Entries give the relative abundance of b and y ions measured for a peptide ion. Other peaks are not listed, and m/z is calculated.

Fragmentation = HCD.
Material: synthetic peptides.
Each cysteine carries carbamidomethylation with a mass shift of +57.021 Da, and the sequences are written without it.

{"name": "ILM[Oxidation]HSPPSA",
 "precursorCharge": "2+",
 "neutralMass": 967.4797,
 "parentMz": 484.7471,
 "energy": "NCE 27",
 "mass_to_charge": [177.087, 227.175, 274.140, 299.655, 348.181, 371.193, 374.211, 396.707, 428.205, 440.223, 458.225, 511.270, 595.283, 598.302, 695.354, 742.319, 792.407, 855.403, 879.439],
 "I": [7, 42, 76, 6, 73, 100, 10, 41, 16, 56, 16, 10, 9, 68, 47, 70, 5, 38, 14],
 "ann": ["y2", "b2", "y3", "b5²⁺", "b6²⁺", "y4", "b3", "b7²⁺", "y8²⁺", "b8²⁺", "y5", "b4", "y6", "b5", "b6", "y7", "b7", "y8", "b8"]}

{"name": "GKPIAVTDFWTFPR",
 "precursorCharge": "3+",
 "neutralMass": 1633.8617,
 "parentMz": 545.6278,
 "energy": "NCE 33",
 "mass_to_charge": [175.119, 186.124, 210.124, 260.648, 272.172, 283.176, 283.687, 353.687, 391.724, 396.261, 419.240, 467.298, 520.288, 566.366, 667.414, 706.367, 782.441, 853.436, 929.509, 968.462, 1069.510, 1115.588, 1168.579, 1239.616, 1352.700],
 "I": [10, 13, 1, 2, 21, 2, 1, 3, 1, 3, 32, 10, 100, 9, 2, 41, 15, 9, 10, 6, 4, 1, 1, 2, 1],
 "ann": ["y1", "b2", "y3²⁺", "y4²⁺", "y2", "b3", "b6²⁺", "y5²⁺", "b8²⁺", "b4", "y3", "b5", "y4", "b6", "b7", "y5", "b8", "y6", "b9", "y7", "y8", "b10", "y9", "y10", "y11"]}

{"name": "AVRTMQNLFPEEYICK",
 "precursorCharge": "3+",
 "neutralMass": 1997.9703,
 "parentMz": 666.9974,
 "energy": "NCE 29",
 "mass_to_charge": [147.113, 171.113, 307.143, 401.205, 420.228, 457.747, 469.718, 543.252, 559.302, 583.291, 687.361, 712.333, 801.404, 841.376, 914.488, 938.429, 1061.556, 1085.497],
 "I": [32, 5, 10, 15, 9, 17, 47, 8, 7, 9, 13, 17, 47, 11, 43, 100, 21, 16],
 "ann": ["y1", "b2", "y2", "b7²⁺", "y3", "b8²⁺", "y7²⁺", "y8²⁺", "b5", "y4", "b6", "y5", "b7", "y6", "b8", "y7", "b9", "y8"]}

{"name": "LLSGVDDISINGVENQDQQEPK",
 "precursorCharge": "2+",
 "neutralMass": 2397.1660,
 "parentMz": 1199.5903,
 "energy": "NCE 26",
 "mass_to_charge": [227.175, 244.166, 314.207, 371.229, 373.208, 470.297, 501.267, 585.324, 629.325, 700.351, 744.352, 813.435, 872.411, 900.467, 986.454, 1013.551, 1115.496, 1214.565, 1271.586, 1385.629, 1498.713, 1585.745],
 "I": [10, 99, 5, 15, 20, 18, 24, 7, 33, 72, 31, 46, 20, 17, 42, 8, 74, 16, 64, 100, 26, 74],
 "ann": ["b2", "y2", "b3", "b4", "y3", "b5", "y4", "b6", "y5", "b7", "y6", "b8", "y7", "b9", "y8", "b10", "y9", "y10", "y11", "y12", "y13", "y14"]}

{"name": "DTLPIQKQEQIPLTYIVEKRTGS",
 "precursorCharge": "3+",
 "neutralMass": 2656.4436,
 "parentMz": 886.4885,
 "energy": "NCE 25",
 "mass_to_charge": [217.082, 330.166, 388.717, 420.220, 427.219, 445.259, 526.790, 527.282, 540.303, 548.315, 577.314, 591.312, 633.856, 647.854, 668.361, 677.358, 682.383, 696.380, 738.925, 752.922, 776.426, 802.954, 803.446, 867.475, 884.978, 889.510, 924.515, 931.505, 995.552, 1052.573, 1053.557, 1059.581, 1116.123, 1153.621, 1164.650, 1181.616, 1266.705, 1294.700, 1363.758],
 "I": [10, 4, 3, 6, 6, 4, 7, 7, 4, 15, 14, 25, 3, 15, 4, 13, 100, 3, 7, 2, 26, 4, 9, 7, 3, 16, 4, 10, 11, 15, 9, 8, 4, 11, 38, 10, 3, 16, 19],
 "ann": ["b2", "b3", "y7²⁺", "y4", "b4", "y8²⁺", "y9²⁺", "b9²⁺", "b5", "y5", "y10²⁺", "b10²⁺", "y11²⁺", "b11²⁺", "b6", "y6", "y12²⁺", "b12²⁺", "y13²⁺", "b13²⁺", "y7", "y14²⁺", "b14²⁺", "y15²⁺", "b15²⁺", "y8", "b8", "y16²⁺", "y17²⁺", "y9", "b9", "y18²⁺", "y19²⁺", "y10", "y20²⁺", "b10", "y11", "b11", "y12"]}